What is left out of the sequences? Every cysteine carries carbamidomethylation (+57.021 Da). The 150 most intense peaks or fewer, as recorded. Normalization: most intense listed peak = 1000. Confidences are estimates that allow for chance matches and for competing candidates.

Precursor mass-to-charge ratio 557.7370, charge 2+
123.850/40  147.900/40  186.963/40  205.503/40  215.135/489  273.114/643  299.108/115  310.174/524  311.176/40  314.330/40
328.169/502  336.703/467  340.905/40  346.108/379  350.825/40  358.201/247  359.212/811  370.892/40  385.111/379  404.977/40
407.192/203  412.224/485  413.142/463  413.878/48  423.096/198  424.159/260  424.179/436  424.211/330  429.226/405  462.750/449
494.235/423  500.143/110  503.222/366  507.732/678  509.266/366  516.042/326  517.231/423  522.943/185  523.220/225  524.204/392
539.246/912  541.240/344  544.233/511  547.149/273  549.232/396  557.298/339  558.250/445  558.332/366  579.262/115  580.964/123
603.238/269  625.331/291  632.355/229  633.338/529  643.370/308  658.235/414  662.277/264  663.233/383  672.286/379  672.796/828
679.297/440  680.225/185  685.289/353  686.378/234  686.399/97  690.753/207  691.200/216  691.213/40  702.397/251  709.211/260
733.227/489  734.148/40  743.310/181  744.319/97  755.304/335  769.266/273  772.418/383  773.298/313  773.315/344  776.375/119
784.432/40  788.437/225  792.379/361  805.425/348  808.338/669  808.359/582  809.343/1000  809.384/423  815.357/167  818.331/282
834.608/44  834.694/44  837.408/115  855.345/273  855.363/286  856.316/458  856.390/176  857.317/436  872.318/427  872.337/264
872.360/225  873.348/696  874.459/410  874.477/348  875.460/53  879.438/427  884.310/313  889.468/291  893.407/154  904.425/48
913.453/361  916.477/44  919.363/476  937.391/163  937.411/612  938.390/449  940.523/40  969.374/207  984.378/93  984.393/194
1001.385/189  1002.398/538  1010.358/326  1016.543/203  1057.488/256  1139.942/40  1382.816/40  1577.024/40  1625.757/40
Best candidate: LEEGM(+15.99)DNYK (fairly high)
Modified residues: oxidation on M5
Formula: C46H71N11O19S
Precursor error: -4.8 ppm
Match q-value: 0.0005
Protein: Glutathione S-transferase omega-1 (Gsto1, O09131)
Protein's organism: Mus musculus
Observed mass: 1113.459 Da
Peak identities:
m/z 215.14: a2
m/z 310.17: y2
m/z 311.18: y2 M+1
m/z 407.19: y3-NH3
m/z 424.21: y3
m/z 539.25: y4
m/z 549.23: p-NH3²⁺
m/z 679.30: y6-CH4SO
m/z 743.31: y6
m/z 744.32: y6 M+1
m/z 808.34: y7-CH4SO
m/z 872.34: y7
m/z 984.38: y8-NH3
m/z 1001.39: y8

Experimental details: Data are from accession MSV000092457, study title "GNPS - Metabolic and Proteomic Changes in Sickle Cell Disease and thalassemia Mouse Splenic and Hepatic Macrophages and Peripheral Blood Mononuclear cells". Taxonomy: Mus musculus. Recorded for this sample: material: spleen macrophages; health: beta-thalassemia; genotype: Hbbth3/+ (heterozygous beta1/beta2 globin deletion). Digestion protease: trypsin. The spectra were recorded on timsTOF Pro 2.